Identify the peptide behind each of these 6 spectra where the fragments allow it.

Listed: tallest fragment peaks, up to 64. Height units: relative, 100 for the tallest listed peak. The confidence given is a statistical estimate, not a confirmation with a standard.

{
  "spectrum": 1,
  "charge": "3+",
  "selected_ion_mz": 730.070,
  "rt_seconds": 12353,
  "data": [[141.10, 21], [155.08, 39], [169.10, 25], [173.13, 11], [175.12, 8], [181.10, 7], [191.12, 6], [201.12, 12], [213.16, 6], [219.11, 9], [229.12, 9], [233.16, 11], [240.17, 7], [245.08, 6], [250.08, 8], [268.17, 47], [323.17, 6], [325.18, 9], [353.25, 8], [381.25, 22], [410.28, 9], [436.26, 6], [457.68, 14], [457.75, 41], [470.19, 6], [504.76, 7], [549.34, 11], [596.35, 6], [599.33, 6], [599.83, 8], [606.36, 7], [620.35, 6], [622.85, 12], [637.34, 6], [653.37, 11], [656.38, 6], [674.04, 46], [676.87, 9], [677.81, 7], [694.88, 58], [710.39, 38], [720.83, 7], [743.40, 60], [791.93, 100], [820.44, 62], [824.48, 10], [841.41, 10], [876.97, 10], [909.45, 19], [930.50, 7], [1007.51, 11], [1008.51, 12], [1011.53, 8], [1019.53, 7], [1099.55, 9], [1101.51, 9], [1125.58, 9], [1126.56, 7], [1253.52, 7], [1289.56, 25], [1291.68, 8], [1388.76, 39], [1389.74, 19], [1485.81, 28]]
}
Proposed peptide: PAPGILGPPPPSFHLGGPAVGPR - 0.99
Assigned peaks:
y1 175.12
y6 596.35
y7 653.37
y8 710.39
y13 1291.68
y14 1388.76
y14 2+ 694.88
y15 1485.81
y15 2+ 743.40
y16 2+ 791.93
y17 2+ 820.44
y18 2+ 876.97
y21 3+ 674.04
b2 169.10
b4 323.17
b5 436.26
b6 549.34
b7 606.36
b20 2+ 930.50
y13-H2O 2+ 637.34
a2 141.10
int. PG 155.08
int. PGI 268.17
int. LGGP 325.18
int. PGIL 381.25

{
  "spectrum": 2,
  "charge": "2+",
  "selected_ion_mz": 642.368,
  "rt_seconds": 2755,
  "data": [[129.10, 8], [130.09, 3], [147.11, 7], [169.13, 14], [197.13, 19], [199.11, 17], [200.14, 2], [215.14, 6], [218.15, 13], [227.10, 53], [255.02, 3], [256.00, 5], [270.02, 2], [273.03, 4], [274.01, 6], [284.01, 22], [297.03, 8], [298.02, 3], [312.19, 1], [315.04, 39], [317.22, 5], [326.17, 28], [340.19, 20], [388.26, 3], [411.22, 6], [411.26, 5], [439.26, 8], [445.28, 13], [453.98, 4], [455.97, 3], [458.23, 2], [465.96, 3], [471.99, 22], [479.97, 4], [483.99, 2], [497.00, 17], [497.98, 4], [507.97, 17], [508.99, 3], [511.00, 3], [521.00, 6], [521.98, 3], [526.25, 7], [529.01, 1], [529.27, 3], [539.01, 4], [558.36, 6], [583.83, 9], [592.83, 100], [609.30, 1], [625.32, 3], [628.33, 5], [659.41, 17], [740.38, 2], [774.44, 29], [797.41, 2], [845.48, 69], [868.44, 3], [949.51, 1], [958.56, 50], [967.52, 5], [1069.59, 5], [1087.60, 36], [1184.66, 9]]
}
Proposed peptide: VPEIADTLGAVAK - 0.99
Assigned peaks:
y1 147.11
y2 218.15
y3 317.22
y4 388.26
y5 445.28
y6 558.36
y7 659.41
y8 774.44
y9 845.48
y10 958.56
y11 1087.60
y12 1184.66
y12 2+ 592.83
b2 197.13
b3 326.17
b4 439.26
b6 625.32
b10 967.52
y1-H2O 129.10
y1-NH3 130.09
y2-H2O 200.14
y11-H2O 1069.59
y12-H2O 2+ 583.83
b10-H2O 949.51
a2 169.13
a4 411.26
int. PE-CO 199.11
int. TL 215.14
int. PE 227.10
int. PEI 340.19
int. PEIAD 526.25

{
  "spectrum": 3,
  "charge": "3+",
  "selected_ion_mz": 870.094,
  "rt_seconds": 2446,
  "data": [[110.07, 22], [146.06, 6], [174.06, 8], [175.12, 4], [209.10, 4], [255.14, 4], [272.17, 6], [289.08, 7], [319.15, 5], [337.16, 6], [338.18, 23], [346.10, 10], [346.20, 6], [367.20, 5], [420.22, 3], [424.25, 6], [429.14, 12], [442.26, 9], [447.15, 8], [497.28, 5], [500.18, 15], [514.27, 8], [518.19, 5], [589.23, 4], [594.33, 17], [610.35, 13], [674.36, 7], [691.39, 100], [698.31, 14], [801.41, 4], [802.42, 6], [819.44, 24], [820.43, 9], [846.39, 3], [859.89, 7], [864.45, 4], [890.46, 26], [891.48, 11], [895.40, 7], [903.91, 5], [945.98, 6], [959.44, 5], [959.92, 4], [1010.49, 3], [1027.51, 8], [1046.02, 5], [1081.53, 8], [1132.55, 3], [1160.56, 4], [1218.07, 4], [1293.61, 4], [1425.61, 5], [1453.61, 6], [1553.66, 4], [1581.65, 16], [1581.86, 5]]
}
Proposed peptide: [Acetyl]-MDGTAAEPRPGAGSLQHAQPPPQPR - 0.99
Assigned peaks:
y1 175.12
y2 272.17
y4 497.28
y5 594.33
y6 691.39
y6 2+ 346.20
y7 819.44
y9 2+ 514.27
b1 174.06
b2 289.08
b3 346.10
b4 447.15
b5 518.19
b6 589.23
b17 2+ 859.89
b19 2+ 959.44
y2-NH3 255.14
y6-NH3 674.36
y7-NH3 802.42
b4-H2O 429.14
b5-H2O 500.18
a1 146.06
int. HA 209.10
int. QHA 337.16
int. QPPP 420.22
imm H 110.07

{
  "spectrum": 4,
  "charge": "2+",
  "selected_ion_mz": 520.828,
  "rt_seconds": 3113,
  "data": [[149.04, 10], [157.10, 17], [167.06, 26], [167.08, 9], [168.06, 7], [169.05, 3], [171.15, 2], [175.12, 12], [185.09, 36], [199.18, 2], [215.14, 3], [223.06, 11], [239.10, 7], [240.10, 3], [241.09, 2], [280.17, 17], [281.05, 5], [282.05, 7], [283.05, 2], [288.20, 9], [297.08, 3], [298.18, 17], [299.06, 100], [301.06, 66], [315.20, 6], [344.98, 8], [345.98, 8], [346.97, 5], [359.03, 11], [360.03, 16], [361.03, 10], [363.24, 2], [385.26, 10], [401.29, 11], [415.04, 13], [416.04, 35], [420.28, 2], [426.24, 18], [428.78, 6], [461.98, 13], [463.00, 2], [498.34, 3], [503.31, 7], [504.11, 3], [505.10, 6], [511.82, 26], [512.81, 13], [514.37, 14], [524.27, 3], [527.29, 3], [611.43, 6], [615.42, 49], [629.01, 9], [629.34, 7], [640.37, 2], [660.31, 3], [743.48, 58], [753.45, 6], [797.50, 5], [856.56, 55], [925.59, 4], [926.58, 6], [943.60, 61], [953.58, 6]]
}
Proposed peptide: PSLQTLILR - 0.99
Assigned peaks:
y1 175.12
y2 288.20
y3 401.29
y4 514.37
y5 615.42
y6 743.48
y7 856.56
y7 2+ 428.78
y8 943.60
b2 185.09
b3 298.18
b4 426.24
b5 527.29
b6 640.37
b7 753.45
y6-H2O 2+ 363.24
y7-NH3 2+ 420.28
y8-H2O 925.59
y8-NH3 926.58
b2-H2O 167.08
b3-H2O 280.17
a2 157.10
prec-H2O 2+ 511.82
int. TL 215.14

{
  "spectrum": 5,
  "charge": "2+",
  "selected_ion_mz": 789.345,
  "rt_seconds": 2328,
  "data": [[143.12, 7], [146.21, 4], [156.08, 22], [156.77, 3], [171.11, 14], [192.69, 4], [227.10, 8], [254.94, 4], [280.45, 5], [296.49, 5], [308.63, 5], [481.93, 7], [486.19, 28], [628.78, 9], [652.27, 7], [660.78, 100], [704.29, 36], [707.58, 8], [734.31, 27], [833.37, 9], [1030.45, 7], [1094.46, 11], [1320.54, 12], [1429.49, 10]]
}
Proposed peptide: AVSPENM[Oxidation]VTFSENH - 0.99
Assigned peaks:
y1 156.08
y4 486.19
y6 734.31
y7 833.37
y9 1094.46
y11 1320.54
y11 2+ 660.78
y12 2+ 704.29
b2 171.11
y9-CH4SO 1030.45
y11-CH4SO 2+ 628.78
y11-NH3 2+ 652.27
a2 143.12
int. PE 227.10

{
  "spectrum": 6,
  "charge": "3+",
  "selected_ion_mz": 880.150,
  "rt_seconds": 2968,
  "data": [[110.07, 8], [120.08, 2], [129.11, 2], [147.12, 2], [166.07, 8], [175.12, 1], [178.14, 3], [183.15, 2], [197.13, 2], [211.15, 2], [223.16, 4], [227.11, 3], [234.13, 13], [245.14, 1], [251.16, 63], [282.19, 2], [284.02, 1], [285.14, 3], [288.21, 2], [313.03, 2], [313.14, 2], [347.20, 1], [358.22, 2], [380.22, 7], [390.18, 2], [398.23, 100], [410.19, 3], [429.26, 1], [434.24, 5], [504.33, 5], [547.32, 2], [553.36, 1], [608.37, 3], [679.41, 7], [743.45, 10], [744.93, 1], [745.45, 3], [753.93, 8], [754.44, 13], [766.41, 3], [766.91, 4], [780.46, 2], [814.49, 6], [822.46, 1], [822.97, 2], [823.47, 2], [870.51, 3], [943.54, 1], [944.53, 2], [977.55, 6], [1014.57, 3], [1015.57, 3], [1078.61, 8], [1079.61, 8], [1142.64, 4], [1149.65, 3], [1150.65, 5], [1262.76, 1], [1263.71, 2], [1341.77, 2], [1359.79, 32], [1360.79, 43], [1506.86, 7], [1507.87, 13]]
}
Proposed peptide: NLVPYPRIHFPLATYAPVISAEK[Acetyl] - 0.50 / VKPHPWYSGRISRQLAEEILMK - 0.15
Assigned peaks (best match):
y14-NH3 2+ 766.41
b7-H2O 822.46
y14-NH3 2+ isotope 766.91

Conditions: This one is from Homo sapiens. Precursors were fragmented using HCD.